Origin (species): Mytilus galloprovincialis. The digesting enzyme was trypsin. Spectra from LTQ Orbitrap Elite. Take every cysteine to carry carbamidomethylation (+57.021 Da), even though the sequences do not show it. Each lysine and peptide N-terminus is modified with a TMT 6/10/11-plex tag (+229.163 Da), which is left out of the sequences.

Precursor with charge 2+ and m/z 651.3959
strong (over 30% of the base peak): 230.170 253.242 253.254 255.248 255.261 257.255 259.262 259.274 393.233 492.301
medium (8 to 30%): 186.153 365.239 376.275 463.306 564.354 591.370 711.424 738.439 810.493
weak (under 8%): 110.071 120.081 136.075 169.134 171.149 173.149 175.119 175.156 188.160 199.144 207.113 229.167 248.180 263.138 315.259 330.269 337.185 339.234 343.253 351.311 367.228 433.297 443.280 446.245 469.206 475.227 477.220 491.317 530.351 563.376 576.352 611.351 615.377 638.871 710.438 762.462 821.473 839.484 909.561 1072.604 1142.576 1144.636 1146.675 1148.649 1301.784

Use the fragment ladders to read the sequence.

Precursor (2+) at m/z 651.3959: neutral mass 1300.777 Da.

Starting from water plus a proton (19.018), the y series reads from the C-terminus:
y1 376.275: +357.257 = K(+229.16)
y2 463.306: +87.031 = S
y3 564.354: +101.048 = T
y4 711.424: +147.070 = F
y5 810.493: +99.069 = V
y6 909.561: +99.068 = V
Subtract the last y ion from the whole peptide (MH+): 392.22 = Y with the terminal +229.16

In the b series, reading runs from the N-terminus and begins at a proton (1.007):
b1 393.233: +392.226 = Y with the terminal +229.16
b2 492.301: +99.068 = V
b3 591.370: +99.069 = V
b4 738.439: +147.069 = F
b5 839.484: +101.045 = T
Between the last b ion and the whole peptide (MH+ - H2O): 444.29 = tentatively K(+229.16) + S, order unknown

It matches YVVFTSK, which is 1300.780 Da by calculation.

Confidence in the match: secure
Peak labels: 230.170: cleaved tag | 393.233: b1 | 492.301: b2 | 591.370: b3 | 365.239: a1 | 711.424: y4 | 463.306: y2 | 810.493: y5 | 376.275: y1 | 564.354: y3 | 738.439: b4 | 1301.784: precursor | 909.561: y6 | 136.075: immonium Y | 120.081: immonium F | 563.376: a3 | 839.484: b5 | 710.438: a4 | 821.473: b5-H2O